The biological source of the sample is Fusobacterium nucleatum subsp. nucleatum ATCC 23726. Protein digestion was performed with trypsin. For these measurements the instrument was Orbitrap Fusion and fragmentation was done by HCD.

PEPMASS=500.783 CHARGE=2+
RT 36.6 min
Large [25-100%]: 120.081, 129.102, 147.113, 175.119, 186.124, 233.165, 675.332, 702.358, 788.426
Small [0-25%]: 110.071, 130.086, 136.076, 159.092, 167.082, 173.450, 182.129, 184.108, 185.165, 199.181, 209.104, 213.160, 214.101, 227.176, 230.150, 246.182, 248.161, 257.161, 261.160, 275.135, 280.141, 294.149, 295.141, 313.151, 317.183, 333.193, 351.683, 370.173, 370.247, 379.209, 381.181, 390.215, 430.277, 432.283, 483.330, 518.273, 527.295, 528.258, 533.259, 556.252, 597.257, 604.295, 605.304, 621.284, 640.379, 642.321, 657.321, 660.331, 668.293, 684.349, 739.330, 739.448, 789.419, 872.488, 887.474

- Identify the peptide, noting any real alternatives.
  IGKPSQGWK 99%

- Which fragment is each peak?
  m/z 147.113: y1
m/z 333.193: y2
m/z 390.215: y3
m/z 518.273: y4
m/z 605.304: y5
m/z 702.358: y6
m/z 351.683: y6++
m/z 887.474: y8
m/z 129.102: y1-H2O
m/z 130.086: y1-NH3
m/z 294.149: y5-H2O++
m/z 684.349: y6-H2O
m/z 295.141: PSQ-H2O internal
m/z 313.151: PSQ internal
m/z 370.173: PSQG internal
m/z 556.252: PSQGW internal
m/z 159.092: imm(W)
Likely also present: FIAASESM[Oxidation]K, charge 2, m/z 500.24; its peaks: b2 261.160, y3 381.181, y5 597.257, y6 668.293, y7 739.330